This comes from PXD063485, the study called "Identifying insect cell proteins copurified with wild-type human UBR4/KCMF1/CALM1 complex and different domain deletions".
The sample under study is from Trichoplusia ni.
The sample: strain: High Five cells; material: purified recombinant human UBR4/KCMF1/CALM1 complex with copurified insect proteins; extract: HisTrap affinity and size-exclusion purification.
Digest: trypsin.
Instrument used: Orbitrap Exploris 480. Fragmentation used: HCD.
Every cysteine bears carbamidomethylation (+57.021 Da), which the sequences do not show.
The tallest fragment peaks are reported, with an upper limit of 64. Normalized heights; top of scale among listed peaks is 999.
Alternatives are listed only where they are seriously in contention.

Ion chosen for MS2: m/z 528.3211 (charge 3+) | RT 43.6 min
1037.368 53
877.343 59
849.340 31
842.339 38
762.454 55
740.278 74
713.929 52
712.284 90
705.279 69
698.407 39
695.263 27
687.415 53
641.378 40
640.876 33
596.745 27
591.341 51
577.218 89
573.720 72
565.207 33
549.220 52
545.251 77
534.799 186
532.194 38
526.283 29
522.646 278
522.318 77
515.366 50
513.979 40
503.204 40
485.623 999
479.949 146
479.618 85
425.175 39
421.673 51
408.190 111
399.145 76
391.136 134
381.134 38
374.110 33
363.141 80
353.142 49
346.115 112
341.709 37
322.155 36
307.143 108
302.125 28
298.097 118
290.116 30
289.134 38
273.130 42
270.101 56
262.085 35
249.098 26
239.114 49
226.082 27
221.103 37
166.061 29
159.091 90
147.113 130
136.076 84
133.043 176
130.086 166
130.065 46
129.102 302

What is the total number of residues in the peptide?
Length: 14 residues.

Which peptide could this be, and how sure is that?
RQVAARTLGDLVRK [near certain]

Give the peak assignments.
129.102 -> y1-18, 130.086 -> y1-17, 147.113 -> y1, 341.709 -> b6^2, 515.366 -> y4, 522.318 -> p-18^3, 522.646 -> p-17^3, 526.283 -> b10-17^2, 534.799 -> b10^2, 591.341 -> b11^2, 640.876 -> b12^2, 641.378 -> b12^2+i, 687.415 -> y6, 713.929 -> y13^2

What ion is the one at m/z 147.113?
m/z: 147.113 | Ion: y1 | Description: the last residue (K), charge 1+

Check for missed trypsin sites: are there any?
3 (after R1, R6 and R13).

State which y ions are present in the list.
y1, y4, y6 and y13.